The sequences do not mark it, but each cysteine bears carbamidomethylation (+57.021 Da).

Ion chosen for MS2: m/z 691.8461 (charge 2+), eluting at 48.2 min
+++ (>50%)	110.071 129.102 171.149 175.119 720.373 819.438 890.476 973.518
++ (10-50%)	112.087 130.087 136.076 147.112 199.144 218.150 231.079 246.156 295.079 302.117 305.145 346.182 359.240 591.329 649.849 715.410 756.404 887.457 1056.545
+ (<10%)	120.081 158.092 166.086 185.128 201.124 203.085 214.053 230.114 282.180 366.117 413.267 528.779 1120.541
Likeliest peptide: VVM(+15.99)M(+15.99)AVETMIAR, confident, 99%
Calculated mass: 1381.6768 Da; Matched intensity: 60%; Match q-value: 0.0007; Neutral mass: 1381.678 Da
Explained peaks: imm. R-NH3 112.087; y1-NH3 158.092; a2 171.149; y1 175.119; int IA 185.128; b2 199.144; y2 246.156; b3-CH4SO 282.180; int M(+15.99)M(+15.99) 295.079; b3 346.182; y3 359.240; int M(+15.99)M(+15.99)A 366.117; y5 591.329; y6 720.373; y7 819.438; y8 890.476; y9-CH4SO 973.518

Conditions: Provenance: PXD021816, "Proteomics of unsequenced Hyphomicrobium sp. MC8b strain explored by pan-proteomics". Sample organism: Hyphomicrobium sp. MC8b. Conditions of this sample: strain: MC8b; material: cells; medium: mineral minimal medium; time: exponential phase; genome: PRJEB40967. The protein sample was treated with trypsin for digestion. MS instrument: Q Exactive HF.